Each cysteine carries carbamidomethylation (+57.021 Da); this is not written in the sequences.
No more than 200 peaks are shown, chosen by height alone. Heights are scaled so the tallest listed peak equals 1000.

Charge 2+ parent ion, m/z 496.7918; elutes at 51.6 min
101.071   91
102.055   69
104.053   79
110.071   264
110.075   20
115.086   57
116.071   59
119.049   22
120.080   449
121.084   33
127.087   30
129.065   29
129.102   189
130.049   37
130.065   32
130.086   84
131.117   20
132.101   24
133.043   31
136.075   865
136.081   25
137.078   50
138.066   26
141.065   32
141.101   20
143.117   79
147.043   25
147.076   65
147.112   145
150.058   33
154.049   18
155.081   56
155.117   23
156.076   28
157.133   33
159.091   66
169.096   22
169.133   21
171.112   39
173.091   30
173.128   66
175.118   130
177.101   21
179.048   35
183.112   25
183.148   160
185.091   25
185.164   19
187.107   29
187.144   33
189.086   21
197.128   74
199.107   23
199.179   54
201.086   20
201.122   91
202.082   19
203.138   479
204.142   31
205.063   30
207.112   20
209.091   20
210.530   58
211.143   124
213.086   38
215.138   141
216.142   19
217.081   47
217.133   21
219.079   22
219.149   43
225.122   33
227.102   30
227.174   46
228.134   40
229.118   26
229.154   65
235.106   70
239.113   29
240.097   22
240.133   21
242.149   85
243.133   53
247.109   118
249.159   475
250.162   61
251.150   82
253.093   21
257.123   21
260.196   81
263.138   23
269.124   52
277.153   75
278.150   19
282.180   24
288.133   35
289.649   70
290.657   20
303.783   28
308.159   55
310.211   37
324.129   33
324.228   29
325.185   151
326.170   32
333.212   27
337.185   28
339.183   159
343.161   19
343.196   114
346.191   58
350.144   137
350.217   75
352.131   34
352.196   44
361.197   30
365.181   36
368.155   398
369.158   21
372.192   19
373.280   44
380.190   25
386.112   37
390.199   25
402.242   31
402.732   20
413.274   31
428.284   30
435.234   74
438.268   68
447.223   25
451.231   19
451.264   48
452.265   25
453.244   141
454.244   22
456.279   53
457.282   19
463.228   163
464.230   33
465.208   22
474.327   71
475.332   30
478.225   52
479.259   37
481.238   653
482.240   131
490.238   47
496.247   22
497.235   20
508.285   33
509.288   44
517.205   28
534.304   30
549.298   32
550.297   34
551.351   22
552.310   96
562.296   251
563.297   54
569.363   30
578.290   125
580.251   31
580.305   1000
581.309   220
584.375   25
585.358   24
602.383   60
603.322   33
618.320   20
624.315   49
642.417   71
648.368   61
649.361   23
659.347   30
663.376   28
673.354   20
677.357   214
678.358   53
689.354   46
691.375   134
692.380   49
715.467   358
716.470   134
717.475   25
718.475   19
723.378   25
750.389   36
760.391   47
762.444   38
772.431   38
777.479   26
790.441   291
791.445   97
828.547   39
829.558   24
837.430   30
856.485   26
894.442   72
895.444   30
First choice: ETHLVPILA (98%)
Modified residues: none; Chemical formula: C46H77N11O13; Calculated mass: 991.5702 Da; Error: -1.2 ppm; Matched intensity: 37%; Cleavages seen: 5 of 8; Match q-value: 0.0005; Order not shown by the fragments: E1-H3, L8-A9
Explained peaks:
b5: 580.305
b4: 481.238
y2: 203.138
b3: 368.155
b7: 790.441
H immonium: 110.071
b5-H2O: 562.296
b5 M+1: 581.309
b6: 677.357
b4-H2O: 463.228
b6 2+: 339.183
a4: 453.244
b3-H2O: 350.144
b4 M+1: 482.240
b7 M+1: 791.445
a5: 552.310
int HLV: 350.217
a1: 102.055
b5-H2O M+1: 563.297
b6 M+1: 678.358
int THLV: 451.264
int THL: 352.196
b7-H2O: 772.431
b2-H2O: 213.086
a7: 762.444
int LVP: 310.211
b4-H2O M+1: 464.230
y2 M+1: 204.142
y4: 413.274
b6-H2O: 659.347
int PIL: 324.228
int THLV M+1: 452.265
a6: 649.361
a4 M+1: 454.244
b3 M+1: 369.158
b5 2+: 290.657

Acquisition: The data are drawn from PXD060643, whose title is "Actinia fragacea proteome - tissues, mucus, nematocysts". The sample was prepared from Actinia fragacea. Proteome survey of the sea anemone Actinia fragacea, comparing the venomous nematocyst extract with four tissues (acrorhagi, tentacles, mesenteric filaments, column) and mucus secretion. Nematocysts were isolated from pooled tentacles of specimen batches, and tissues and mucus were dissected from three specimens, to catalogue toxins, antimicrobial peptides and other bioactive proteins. Sample details: extract: SDT buffer protein extract, trypsin digest. Enzyme used for proteolysis: trypsin. For these measurements the instrument was Q Exactive HF and fragmentation was done by HCD.